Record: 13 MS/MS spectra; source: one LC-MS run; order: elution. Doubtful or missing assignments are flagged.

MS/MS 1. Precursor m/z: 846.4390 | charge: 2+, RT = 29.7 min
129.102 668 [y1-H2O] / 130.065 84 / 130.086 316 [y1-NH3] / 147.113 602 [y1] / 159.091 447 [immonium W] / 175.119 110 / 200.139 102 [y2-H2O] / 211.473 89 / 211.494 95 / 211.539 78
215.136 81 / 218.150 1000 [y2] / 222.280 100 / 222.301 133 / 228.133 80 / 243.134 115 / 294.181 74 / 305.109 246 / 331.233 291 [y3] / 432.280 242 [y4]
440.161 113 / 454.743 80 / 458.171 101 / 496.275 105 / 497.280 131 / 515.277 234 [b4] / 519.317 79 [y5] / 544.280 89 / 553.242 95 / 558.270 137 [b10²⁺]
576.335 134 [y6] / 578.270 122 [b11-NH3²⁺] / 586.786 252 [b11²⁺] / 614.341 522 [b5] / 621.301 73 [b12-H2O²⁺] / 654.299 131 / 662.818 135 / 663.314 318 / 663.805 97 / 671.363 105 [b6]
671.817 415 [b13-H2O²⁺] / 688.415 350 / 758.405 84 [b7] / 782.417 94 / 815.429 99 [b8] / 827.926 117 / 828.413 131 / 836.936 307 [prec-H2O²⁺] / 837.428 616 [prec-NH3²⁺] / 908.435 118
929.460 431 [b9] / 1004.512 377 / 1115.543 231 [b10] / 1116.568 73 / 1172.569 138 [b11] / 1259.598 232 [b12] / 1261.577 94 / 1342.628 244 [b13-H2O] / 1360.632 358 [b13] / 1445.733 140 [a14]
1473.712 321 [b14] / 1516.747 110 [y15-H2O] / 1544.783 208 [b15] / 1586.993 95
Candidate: RVC(+57.02)VVGSGNWGSTIAK via the M+1 peak
Est. probability: 99%

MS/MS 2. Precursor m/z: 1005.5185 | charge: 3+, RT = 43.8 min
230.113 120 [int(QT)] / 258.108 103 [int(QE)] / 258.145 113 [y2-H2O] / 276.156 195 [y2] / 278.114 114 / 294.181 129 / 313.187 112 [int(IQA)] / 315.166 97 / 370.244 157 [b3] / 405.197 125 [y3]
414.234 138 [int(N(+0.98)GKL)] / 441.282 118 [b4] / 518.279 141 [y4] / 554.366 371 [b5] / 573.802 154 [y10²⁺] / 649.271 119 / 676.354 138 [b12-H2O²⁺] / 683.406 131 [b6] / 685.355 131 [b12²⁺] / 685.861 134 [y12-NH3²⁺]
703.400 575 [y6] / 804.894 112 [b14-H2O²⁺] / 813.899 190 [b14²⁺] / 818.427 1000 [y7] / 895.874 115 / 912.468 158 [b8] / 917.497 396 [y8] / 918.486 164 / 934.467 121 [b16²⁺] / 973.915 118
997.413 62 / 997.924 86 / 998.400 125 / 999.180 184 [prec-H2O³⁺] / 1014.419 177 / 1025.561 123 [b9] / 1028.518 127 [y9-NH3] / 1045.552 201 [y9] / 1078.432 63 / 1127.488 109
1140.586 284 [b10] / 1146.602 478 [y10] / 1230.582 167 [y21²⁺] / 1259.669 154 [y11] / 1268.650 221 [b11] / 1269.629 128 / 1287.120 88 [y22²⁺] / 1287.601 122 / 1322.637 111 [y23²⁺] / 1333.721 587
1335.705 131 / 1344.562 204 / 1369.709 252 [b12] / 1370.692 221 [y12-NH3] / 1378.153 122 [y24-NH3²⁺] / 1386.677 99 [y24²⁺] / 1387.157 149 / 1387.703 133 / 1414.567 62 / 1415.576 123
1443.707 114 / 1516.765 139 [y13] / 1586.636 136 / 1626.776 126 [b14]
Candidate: KIQAIENDLDQTQEQLTQVN(+0.98)GKLEEK via the M+1 peak
Est. probability: 90%

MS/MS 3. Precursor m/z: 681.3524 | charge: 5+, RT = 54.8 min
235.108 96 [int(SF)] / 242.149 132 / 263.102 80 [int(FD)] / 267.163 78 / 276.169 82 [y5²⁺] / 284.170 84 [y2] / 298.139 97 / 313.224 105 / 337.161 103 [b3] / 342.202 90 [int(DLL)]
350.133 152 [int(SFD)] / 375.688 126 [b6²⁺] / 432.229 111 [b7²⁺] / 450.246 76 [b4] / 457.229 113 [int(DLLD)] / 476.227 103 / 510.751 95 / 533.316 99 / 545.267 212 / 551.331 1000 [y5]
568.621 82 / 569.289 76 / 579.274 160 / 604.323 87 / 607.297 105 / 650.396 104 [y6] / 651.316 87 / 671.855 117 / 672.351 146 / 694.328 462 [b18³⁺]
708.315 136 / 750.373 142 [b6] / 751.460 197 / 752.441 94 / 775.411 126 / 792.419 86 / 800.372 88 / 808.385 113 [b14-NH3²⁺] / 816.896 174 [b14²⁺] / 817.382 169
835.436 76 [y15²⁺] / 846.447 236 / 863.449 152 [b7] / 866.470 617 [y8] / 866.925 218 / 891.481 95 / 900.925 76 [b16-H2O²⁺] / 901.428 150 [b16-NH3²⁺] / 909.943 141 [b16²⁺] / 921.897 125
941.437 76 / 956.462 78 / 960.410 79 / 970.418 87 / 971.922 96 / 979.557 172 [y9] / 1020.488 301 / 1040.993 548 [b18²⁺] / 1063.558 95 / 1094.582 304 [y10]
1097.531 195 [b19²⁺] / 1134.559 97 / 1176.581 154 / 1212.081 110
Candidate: AQHIYHLPNKGEEDVSFDLLDIDTVPLGHK via the M+2 peak
Est. probability: 99%

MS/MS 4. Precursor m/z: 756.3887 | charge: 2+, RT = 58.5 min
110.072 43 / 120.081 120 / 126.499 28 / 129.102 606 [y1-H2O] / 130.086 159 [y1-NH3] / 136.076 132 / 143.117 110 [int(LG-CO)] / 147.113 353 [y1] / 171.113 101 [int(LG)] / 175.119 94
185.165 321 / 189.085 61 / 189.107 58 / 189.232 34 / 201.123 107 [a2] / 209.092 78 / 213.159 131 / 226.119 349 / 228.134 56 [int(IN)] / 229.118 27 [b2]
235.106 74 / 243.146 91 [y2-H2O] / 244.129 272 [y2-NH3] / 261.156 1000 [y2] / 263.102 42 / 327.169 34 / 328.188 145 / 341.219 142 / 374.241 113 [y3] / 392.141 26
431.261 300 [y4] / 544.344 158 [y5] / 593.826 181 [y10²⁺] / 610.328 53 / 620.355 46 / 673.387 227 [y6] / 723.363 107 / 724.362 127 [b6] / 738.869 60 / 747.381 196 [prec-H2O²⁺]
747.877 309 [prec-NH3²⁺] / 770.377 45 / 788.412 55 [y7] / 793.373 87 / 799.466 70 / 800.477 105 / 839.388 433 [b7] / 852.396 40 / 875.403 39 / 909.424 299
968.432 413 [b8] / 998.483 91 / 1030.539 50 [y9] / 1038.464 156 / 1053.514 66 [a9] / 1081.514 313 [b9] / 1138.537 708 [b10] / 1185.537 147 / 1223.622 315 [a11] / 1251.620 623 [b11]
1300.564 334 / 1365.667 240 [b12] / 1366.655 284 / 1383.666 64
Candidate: EVD(-18.01)RLEDELGINK
Est. probability: 85%

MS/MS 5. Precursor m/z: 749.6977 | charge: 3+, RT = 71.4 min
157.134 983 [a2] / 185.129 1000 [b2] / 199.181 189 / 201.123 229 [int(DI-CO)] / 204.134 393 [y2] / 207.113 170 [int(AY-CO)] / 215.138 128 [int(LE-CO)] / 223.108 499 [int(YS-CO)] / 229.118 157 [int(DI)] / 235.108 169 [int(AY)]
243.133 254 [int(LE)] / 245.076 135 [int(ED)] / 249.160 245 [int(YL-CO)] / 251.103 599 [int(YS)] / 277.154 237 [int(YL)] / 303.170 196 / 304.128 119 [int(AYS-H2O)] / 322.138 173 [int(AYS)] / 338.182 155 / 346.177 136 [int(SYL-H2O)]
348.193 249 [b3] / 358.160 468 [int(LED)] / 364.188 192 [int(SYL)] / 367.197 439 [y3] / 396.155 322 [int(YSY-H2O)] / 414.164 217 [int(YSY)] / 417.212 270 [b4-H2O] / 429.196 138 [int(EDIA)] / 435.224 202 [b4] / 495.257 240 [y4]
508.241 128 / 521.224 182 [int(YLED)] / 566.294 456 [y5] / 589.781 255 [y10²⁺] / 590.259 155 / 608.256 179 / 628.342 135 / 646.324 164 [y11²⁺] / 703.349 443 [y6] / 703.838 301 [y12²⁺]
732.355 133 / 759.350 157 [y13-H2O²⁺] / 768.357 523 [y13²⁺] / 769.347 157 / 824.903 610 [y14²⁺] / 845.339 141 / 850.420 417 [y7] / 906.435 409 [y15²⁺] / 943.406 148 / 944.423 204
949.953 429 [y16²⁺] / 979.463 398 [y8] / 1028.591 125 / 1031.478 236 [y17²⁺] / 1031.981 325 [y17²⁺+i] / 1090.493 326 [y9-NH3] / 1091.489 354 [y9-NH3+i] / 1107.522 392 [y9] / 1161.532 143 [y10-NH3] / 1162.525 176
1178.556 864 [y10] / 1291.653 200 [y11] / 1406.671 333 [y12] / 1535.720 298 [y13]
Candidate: LAYSYLEDIAQEFHAQYGK via the M+1 peak
Est. probability: 99%

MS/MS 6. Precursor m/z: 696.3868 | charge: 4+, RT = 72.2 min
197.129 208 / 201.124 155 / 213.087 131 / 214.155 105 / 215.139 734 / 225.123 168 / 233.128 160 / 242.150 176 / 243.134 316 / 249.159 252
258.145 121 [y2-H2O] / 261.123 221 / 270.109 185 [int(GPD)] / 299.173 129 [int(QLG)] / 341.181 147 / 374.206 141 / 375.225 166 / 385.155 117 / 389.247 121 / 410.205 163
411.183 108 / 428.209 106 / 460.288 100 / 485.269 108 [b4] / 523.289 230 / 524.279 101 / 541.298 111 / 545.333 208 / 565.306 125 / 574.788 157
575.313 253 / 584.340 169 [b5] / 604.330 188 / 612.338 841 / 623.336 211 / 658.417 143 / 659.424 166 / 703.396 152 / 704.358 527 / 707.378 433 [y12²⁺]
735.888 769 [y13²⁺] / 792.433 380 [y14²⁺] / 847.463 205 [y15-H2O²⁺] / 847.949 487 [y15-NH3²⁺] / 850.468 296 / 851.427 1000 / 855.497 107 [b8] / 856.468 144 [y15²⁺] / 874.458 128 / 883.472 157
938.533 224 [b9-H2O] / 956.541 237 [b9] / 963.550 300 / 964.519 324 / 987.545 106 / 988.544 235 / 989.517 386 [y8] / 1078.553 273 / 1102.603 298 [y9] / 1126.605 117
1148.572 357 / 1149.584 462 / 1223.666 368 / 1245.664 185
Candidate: VKQEVITGTIQLGPDVLDDIEKLEK via the M+2 peak
Est. probability: 85%

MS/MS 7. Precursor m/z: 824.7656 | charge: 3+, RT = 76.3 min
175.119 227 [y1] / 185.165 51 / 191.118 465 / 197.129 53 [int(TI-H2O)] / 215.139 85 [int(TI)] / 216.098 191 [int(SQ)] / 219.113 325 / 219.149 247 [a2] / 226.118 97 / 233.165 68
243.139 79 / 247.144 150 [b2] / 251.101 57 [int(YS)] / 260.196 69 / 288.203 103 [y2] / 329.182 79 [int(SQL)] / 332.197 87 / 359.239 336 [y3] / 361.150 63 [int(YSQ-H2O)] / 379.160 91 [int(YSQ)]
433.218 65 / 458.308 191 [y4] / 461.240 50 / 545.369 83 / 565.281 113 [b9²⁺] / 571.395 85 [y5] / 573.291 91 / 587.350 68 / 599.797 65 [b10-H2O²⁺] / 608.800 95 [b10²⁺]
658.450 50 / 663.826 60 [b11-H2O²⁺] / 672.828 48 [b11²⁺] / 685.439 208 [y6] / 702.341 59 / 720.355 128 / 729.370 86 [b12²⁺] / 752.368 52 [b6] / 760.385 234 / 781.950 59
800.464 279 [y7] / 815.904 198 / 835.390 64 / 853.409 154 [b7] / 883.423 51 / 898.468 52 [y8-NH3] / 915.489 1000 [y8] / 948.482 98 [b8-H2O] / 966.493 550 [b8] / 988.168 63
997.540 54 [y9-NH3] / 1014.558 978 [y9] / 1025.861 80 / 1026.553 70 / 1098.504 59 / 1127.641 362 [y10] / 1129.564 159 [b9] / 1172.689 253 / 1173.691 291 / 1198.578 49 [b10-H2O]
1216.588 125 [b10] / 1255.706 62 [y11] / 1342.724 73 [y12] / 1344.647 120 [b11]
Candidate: FVFKDDTIYSQLVDDNLVALR via the M+1 peak
Est. probability: 99%

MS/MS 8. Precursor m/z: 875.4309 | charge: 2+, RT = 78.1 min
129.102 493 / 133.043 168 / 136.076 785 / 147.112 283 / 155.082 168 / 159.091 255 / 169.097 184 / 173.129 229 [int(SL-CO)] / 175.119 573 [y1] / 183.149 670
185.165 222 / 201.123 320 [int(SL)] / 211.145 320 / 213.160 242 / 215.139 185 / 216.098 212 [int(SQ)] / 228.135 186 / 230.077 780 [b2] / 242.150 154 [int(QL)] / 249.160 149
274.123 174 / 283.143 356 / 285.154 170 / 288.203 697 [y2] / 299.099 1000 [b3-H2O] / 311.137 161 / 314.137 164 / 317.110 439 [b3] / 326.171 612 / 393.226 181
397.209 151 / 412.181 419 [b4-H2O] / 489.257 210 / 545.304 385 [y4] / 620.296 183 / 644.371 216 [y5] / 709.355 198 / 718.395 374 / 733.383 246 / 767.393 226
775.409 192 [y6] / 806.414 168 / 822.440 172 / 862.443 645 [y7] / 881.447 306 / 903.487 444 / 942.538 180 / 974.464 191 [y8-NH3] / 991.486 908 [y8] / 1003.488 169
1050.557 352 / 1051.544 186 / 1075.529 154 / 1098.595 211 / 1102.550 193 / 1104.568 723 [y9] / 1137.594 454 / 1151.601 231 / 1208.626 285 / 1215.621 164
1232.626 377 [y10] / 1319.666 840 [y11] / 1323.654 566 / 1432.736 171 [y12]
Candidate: NDSLSQLESMVEQLR via the M+1 peak
Est. probability: 99%

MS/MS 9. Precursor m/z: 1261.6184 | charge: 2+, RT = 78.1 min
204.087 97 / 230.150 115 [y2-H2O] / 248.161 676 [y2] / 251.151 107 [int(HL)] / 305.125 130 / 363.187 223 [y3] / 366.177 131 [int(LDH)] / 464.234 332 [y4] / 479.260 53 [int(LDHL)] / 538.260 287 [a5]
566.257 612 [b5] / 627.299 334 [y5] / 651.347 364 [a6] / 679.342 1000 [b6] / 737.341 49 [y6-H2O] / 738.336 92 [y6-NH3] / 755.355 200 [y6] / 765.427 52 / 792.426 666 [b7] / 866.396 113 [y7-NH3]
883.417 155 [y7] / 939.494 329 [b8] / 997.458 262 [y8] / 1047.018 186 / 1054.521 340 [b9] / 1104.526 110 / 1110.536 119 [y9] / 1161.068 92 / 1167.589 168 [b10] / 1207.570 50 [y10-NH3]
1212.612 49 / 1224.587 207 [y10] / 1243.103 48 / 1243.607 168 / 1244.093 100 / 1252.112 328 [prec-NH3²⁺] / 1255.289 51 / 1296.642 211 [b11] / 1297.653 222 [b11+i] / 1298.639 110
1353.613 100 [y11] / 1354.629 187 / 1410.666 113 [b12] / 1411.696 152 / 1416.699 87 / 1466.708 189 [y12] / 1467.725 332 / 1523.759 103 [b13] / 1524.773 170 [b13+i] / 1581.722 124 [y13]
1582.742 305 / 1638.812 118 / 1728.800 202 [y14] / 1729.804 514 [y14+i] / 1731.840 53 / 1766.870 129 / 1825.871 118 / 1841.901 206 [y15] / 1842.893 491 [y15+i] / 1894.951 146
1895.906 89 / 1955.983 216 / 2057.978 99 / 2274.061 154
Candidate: AELDHLLFDLENLNQQYTDTK via the M+2 peak
Est. probability: 65%
Competing matches: AELDHLLFDLEN(+0.98)LNQQYTDTK via the M+1 peak, 35%
A deamidated peptide is hard to tell from a heavier isotope of the unmodified one.

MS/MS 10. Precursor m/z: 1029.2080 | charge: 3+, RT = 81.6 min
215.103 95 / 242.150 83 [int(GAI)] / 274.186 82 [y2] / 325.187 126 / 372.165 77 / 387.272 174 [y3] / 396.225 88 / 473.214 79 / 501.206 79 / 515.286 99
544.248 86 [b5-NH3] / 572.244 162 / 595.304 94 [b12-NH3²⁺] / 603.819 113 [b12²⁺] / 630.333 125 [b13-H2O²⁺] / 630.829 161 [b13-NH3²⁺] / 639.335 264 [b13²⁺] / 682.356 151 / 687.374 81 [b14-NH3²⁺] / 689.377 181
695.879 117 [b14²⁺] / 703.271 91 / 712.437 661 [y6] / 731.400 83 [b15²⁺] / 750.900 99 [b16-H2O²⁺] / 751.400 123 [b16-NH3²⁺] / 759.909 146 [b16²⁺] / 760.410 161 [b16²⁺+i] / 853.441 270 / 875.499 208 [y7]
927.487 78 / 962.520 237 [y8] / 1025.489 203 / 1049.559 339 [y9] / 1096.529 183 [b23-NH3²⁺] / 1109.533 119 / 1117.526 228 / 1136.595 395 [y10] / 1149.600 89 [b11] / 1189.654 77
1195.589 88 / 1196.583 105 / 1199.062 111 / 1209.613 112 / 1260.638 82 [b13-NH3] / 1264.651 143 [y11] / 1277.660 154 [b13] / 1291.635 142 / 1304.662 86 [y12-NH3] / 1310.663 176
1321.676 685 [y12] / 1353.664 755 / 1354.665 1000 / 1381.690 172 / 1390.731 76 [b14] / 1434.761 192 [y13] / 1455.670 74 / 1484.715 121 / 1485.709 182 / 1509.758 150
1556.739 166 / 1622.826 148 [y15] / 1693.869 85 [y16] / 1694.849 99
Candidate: QTPHPLASLGFGAIAGMLGQSSSYPLDIVR via the M+2 peak
Est. probability: 99%

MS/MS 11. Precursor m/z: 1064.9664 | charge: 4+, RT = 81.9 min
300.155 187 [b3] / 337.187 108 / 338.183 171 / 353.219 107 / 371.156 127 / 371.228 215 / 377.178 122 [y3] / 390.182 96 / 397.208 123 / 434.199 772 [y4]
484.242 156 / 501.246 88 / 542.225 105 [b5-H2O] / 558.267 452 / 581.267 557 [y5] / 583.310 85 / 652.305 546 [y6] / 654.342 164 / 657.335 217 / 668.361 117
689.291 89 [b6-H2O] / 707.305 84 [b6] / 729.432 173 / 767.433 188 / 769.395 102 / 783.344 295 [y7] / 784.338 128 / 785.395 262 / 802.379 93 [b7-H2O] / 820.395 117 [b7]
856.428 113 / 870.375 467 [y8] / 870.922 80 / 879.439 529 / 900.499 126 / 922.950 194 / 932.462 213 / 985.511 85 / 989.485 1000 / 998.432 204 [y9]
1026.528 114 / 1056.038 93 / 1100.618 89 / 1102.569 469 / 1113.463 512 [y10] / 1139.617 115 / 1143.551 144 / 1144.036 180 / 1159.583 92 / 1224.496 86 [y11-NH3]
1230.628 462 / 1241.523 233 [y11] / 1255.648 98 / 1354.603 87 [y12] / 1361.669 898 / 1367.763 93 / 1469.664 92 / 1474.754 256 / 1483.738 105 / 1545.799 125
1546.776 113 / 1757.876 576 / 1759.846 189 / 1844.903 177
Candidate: EGIMEFLLVNHPLDC(+57.02)PIC(+57.02)DQGGEC(+57.02)DLQDQSMAFGSDR via the M+3 peak
Est. probability: 85%

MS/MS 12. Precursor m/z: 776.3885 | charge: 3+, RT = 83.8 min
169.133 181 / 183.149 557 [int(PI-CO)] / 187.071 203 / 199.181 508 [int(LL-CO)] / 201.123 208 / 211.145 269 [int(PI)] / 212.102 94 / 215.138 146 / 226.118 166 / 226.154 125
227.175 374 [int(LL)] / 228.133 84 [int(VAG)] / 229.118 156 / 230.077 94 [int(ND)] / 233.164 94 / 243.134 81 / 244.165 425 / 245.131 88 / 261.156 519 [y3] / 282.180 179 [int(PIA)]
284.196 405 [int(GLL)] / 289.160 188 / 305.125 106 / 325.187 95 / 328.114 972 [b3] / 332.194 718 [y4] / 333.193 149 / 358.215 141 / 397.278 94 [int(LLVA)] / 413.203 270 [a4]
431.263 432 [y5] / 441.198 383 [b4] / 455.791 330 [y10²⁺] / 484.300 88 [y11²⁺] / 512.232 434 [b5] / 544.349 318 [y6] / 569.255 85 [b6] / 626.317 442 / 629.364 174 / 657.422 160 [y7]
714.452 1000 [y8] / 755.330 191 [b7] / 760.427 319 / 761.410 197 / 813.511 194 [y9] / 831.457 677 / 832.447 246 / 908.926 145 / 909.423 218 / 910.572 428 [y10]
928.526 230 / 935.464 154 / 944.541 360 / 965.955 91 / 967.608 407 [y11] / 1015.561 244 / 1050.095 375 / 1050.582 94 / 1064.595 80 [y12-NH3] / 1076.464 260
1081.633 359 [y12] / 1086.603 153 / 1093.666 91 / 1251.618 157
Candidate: DDPIAGWNDNFNGPVGLLVAGGK via the M+1 peak
Est. probability: 98%

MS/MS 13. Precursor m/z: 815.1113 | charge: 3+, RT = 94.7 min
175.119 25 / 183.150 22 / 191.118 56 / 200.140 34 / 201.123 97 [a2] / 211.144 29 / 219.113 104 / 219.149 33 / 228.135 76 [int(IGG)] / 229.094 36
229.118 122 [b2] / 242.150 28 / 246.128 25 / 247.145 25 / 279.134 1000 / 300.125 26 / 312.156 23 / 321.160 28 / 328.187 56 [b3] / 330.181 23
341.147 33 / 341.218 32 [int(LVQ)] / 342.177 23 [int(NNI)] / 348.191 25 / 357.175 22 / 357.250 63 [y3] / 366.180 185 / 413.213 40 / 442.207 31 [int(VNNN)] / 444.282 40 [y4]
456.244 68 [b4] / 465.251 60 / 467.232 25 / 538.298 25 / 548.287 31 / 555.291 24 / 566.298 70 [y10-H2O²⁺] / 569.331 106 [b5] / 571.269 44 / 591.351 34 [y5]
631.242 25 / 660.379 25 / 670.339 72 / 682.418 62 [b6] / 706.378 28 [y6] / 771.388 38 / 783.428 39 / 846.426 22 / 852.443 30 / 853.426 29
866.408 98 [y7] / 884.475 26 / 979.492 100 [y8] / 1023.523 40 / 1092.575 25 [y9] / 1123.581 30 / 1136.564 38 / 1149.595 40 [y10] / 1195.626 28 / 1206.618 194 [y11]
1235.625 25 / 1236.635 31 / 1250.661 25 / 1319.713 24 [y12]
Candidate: DLVQLIVNNNIGGIIC(+57.02)DFSPLK via the M+1 peak
Est. probability: 95%

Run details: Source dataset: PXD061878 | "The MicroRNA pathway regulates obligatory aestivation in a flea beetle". Origin (species): Psylliodes chrysocephalus. Recorded for this sample: material: whole body, adult females (pool of 4). Proteins were subjected to digestion with trypsin. Tandem mass spectra were obtained on Q Exactive by means of HCD fragmentation.